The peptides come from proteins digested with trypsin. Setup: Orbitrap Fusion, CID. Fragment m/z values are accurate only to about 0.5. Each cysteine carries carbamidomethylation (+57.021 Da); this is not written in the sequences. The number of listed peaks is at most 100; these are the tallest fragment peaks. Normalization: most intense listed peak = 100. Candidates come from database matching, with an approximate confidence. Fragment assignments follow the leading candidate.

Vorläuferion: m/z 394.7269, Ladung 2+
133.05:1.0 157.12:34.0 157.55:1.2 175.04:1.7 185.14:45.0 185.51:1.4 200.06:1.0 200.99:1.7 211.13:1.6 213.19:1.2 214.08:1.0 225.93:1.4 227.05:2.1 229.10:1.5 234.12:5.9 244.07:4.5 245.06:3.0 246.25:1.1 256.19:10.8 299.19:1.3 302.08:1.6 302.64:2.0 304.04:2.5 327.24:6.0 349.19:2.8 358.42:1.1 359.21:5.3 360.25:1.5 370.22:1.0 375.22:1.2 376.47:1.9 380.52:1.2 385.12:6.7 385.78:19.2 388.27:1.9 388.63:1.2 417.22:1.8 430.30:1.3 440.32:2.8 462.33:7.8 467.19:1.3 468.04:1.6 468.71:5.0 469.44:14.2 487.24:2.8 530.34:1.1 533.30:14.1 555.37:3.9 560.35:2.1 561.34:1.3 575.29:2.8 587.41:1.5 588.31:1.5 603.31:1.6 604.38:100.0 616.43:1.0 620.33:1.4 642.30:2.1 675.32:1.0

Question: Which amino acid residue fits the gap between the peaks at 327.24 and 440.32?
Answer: gap=113.08; residue=leucine or isoleucine (L/I); residue mass=113.08

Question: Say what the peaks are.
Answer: {"234.12": "y2", "349.19": "y3", "462.33": "y4", "533.30": "y5", "604.38": "y6", "302.64": "y6^2", "359.21": "y7^2", "185.14": "b2", "256.19": "b3", "327.24": "b4", "440.32": "b5", "555.37": "b6", "642.30": "b7", "157.12": "a2", "385.78": "precursor-H2O^2"}

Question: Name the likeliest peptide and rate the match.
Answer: ALAALDSK
Estimated confidence: confident
Competing matches: none found

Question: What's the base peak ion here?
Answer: The ion at m/z 604.38 is y6, corresponding to the last 6 residues (AALDSK), charge 1+.